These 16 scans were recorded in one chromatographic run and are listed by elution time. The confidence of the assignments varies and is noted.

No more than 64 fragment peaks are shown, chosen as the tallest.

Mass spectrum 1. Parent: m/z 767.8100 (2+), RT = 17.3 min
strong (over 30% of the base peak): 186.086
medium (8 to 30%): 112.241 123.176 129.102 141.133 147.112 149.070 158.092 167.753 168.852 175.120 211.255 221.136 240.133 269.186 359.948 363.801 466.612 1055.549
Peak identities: no ion series assigned
Peptide candidates: no confident match

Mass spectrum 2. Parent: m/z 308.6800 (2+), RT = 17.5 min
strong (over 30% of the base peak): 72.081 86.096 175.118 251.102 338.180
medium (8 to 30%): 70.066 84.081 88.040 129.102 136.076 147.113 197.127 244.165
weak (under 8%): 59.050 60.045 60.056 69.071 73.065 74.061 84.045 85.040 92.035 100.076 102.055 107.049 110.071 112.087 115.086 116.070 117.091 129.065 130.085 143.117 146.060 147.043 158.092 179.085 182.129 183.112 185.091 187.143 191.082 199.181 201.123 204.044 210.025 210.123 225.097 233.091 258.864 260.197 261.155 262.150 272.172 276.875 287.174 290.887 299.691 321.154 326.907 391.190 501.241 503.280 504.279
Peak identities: no ion series assigned
Peptide candidates: none found

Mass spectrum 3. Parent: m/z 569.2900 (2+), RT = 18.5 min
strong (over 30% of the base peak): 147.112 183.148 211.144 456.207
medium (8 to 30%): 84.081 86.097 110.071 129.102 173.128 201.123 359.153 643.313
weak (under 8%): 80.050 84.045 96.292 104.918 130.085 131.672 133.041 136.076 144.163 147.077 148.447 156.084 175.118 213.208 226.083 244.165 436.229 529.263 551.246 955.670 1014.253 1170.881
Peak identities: no ion series assigned
Peptide candidates: none found

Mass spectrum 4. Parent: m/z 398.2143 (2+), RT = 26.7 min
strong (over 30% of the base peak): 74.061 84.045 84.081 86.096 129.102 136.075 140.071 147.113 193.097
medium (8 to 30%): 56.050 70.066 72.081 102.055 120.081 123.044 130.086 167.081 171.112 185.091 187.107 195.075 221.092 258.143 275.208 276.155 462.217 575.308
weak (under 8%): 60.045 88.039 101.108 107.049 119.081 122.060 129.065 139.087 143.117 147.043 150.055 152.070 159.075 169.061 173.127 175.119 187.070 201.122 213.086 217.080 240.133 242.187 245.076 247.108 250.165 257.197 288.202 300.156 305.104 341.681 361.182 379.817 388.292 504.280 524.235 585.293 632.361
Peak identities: no ion series assigned
Peptide candidates: unidentified

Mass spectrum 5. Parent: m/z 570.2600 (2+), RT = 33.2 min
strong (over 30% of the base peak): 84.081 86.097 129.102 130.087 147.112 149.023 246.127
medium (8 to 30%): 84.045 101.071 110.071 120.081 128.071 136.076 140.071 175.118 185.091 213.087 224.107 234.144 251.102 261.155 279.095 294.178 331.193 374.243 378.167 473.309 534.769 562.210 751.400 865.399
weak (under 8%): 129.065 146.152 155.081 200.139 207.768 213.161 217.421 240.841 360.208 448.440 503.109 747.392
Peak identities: no ion series assigned
Peptide candidates: none found

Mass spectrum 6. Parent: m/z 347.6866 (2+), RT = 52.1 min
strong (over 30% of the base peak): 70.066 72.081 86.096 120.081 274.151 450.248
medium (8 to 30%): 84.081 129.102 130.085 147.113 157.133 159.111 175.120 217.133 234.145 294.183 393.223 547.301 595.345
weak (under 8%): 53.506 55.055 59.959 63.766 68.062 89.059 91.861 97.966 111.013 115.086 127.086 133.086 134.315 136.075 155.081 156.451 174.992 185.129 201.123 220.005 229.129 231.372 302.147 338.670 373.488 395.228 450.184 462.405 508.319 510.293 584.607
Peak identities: no ion series assigned
Peptide candidates: no confident match

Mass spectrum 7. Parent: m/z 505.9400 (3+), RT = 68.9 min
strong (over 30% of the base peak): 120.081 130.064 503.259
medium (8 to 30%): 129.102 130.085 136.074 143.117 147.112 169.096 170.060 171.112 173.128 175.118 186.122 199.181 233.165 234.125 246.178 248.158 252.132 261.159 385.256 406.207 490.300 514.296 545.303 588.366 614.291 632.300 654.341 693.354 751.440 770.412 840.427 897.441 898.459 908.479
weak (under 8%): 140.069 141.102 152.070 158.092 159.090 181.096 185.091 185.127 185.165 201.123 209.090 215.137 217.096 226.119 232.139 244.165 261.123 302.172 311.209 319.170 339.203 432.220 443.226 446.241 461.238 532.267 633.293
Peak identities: no ion series assigned
Peptide candidates: unassigned

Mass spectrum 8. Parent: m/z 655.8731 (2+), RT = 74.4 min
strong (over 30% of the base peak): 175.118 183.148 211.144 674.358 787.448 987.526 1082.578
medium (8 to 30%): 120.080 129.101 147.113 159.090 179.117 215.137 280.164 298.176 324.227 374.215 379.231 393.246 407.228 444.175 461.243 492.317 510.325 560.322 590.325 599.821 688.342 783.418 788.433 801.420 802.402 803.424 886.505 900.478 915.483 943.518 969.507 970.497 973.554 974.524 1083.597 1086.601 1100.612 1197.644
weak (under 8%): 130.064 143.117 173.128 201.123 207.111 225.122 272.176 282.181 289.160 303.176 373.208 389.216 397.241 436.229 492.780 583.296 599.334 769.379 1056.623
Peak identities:
ion	m/z
y1 +R	175.12
y2 +N	289.16
y8	987.53
y9 +L	1100.61
y10++ +P	599.33
b2 +LP	211.14
b3 +L	324.23
y8-H2O	969.51
y8-NH3	970.50
y9-NH3	1083.60
y10-H2O++	590.33
a2	183.15
Peptide candidates: {"LPLPLIVEM(+15.99)NR": "low, 45%", "other": "low, 55%"}

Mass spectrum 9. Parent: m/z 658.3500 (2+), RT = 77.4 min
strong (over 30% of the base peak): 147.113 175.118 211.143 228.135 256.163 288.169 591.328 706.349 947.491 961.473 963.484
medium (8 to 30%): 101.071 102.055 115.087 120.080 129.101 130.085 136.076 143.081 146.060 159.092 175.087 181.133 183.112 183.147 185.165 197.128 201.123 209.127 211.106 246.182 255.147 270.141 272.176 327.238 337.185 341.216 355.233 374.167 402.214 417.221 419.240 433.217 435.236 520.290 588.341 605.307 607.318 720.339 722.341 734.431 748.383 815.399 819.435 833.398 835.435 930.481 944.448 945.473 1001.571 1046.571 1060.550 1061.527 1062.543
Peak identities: no ion series assigned
Peptide candidates: no peptide assigned

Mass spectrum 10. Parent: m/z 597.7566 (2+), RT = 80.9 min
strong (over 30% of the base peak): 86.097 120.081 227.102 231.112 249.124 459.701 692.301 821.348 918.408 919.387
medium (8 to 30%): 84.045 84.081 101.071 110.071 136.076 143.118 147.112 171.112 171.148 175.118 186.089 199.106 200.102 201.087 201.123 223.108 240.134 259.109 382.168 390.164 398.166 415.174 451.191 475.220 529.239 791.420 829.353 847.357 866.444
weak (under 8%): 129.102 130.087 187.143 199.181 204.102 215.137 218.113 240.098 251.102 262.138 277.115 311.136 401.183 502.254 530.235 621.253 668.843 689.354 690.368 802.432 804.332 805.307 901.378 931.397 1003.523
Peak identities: no ion series assigned
Peptide candidates: no peptide assigned

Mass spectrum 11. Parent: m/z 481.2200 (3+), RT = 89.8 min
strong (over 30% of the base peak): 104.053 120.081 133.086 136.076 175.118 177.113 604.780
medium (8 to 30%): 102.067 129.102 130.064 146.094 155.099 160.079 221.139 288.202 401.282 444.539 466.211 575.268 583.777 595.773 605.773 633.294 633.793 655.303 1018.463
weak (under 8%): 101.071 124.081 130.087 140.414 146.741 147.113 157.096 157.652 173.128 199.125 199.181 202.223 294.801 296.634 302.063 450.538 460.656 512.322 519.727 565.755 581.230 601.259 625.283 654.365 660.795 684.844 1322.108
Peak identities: no ion series assigned
Peptide candidates: no peptide assigned

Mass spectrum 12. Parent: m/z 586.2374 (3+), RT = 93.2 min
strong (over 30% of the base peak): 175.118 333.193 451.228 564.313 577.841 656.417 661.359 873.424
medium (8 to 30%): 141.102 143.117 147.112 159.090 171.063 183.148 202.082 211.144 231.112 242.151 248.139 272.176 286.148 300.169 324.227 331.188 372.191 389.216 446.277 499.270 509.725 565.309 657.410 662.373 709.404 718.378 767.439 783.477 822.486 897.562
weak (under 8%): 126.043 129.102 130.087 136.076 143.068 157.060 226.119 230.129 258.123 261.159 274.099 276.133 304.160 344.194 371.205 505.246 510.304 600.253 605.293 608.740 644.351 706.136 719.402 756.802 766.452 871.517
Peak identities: no ion series assigned
Peptide candidates: unidentified

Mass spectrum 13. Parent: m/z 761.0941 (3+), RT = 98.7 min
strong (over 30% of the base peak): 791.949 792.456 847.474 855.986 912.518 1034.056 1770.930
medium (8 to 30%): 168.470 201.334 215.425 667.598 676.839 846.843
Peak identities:
ion	m/z
y13++	791.95
y14++ +Q	855.99
y15++ +I	912.52
y17++ +NE	1034.06
y14-NH3++	847.47
y13++ M+1	792.46
Peptide candidates: {"LTNEIQNNLLINELTNLRR": "low, 60%", "other": "low, 40%"}

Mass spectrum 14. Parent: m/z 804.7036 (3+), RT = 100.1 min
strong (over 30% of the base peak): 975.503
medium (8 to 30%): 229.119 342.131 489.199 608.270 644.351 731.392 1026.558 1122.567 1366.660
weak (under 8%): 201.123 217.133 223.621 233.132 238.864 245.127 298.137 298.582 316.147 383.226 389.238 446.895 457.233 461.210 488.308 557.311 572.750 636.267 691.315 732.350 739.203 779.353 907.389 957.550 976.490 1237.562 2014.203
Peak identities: no ion series assigned
Peptide candidates: not identified

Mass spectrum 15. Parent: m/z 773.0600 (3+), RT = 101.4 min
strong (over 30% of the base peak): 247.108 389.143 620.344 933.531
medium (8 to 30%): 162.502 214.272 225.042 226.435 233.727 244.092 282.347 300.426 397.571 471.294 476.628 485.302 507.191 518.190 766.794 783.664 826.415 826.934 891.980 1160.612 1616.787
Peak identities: no ion series assigned
Peptide candidates: unknown

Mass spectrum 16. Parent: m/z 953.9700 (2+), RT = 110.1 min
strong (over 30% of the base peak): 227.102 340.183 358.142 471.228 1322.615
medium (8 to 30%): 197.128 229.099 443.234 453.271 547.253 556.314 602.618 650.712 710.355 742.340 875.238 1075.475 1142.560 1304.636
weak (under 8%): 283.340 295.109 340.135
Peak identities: no ion series assigned
Peptide candidates: no reliable match

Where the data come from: The sample under study is from Saccharomyces cerevisiae. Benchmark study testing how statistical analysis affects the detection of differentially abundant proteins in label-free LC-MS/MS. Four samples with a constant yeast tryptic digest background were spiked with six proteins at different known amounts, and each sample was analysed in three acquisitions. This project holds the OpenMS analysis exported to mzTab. The sample: strain: S288c (ATCC 204508); material: tryptic digest of whole cells with spiked-in protein digests; spike-in mixture: sample 1. The peptides come from proteins digested with trypsin. MS2 spectra: HCD, acquired on Q Exactive.